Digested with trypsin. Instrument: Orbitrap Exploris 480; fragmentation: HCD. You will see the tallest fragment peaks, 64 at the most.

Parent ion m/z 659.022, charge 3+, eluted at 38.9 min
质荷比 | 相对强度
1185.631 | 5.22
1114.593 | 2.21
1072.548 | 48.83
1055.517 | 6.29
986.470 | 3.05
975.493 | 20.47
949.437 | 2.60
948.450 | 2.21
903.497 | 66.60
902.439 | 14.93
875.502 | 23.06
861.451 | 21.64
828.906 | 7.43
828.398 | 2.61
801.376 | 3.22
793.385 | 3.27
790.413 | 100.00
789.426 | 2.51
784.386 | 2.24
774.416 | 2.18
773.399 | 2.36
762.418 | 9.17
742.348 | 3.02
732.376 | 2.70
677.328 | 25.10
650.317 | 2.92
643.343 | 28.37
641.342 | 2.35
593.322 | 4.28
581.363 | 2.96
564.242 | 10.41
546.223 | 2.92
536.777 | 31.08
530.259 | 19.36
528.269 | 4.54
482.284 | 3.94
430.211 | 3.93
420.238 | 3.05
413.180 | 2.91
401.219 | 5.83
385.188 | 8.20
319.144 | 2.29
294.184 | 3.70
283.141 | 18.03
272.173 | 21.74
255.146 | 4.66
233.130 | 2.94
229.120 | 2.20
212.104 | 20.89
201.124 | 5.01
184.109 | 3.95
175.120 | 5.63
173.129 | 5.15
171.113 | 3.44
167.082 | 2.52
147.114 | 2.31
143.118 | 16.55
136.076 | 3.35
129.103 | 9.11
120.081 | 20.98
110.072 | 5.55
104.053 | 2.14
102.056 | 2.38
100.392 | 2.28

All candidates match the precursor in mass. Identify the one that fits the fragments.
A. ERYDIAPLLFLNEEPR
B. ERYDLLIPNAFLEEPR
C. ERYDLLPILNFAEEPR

B, namely ERYDLLIPNAFLEEPR.

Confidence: confident, 99%
Peak identities: 175.120 (y1 +R); 272.173 (y2 +P); 401.219 (y3 +E); 530.259 (y4 +E); 643.343 (y5 +L); 861.451 (y7 +AF); 975.493 (y8 +N); 1072.548 (y9 +P); 536.777 (y9^2); 564.242 (b4); 677.328 (b5 +L); 790.413 (b6 +L); 903.497 (b7 +I); 1114.593 (b9 +PN); 1185.631 (b10 +A); 593.322 (b10^2); 255.146 (y2-NH3); 1055.517 (y9-NH3); 641.342 (y11-NH3^2); 102.056 (a1); 762.418 (a6); 875.502 (a7); 184.109 (internal-PN-CO); 201.124 (internal-DL-CO); 212.104 (internal-PN); 229.120 (internal-DL); 283.141 (internal-PNA); 430.211 (internal-PNAF); 120.081 (imm(F)); 136.076 (imm(Y))